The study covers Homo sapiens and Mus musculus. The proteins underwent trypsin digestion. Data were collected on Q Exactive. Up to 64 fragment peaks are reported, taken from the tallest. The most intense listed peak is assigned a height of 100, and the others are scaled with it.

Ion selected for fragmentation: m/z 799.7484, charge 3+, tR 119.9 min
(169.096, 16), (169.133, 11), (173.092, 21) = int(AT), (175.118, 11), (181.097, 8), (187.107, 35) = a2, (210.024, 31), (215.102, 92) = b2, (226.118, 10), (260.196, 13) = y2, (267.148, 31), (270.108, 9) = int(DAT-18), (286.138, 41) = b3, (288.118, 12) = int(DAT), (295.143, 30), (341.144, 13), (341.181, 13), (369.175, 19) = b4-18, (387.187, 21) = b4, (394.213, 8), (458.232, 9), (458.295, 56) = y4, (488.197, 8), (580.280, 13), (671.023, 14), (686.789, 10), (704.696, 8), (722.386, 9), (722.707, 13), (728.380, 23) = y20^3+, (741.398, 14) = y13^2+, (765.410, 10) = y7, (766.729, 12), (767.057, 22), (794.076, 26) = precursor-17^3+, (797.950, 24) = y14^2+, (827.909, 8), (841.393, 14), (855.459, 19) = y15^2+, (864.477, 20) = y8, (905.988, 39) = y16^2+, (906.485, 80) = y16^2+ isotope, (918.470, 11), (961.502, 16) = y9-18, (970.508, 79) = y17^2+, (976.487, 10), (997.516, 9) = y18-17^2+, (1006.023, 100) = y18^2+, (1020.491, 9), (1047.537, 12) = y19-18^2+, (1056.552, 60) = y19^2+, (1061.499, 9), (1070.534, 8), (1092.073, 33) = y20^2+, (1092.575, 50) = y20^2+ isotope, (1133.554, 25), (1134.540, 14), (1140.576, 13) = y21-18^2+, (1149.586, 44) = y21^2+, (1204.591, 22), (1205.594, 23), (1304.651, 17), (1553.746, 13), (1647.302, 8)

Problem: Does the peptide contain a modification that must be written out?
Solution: No modifications to list.

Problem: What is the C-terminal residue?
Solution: That is lysine (K).

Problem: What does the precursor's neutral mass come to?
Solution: With 1.00728 as the proton mass, (m/z − 1.00728) × 3 = 2396.223 Da.

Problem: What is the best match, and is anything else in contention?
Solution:
- VDATAETDLAKRFDVSGYPTLK | 0.99